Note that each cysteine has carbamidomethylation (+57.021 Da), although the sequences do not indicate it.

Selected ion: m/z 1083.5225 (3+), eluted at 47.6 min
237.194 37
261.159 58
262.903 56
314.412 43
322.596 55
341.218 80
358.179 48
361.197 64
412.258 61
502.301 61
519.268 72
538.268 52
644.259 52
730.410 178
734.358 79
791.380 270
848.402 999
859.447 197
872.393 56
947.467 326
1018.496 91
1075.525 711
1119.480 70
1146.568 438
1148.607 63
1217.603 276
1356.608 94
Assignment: FLLQEVETQEGLGDAEAEAAAGAVGGGGTSAWR with an M+1 precursor
Confidence in the match: good
Competing matches: nothing close
Molecular formula: C139H215N39O51
Bonds covered: 14 of 32
Protein: Zinc finger CCCH-type antiviral protein 1-like (ZC3HAV1L, Q96H79)
Protein positions: 49-81
Taxon: Homo sapiens
Precursor neutral mass: 3247.546 Da (M+1 peak)
Residues whose order the peaks leave open: F1-L2, L3-Q4, E5-V6, T8-E10, G11-A20, G27-T29, S30-A31, W32-R33
Annotation:
848.402	y9+
1075.525	y12+
1146.568	y13+
947.467	y10+
1217.603	b10+
791.380	y8+
859.447	b7+
730.410	b6+
1018.496	y11+
734.358	y7+
519.268	y4+
361.197	y2+
502.301	b4+
261.159	b2+
538.268	y12++

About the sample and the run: The sample analysed here came from Homo sapiens. Precursor fragmentation: HCD.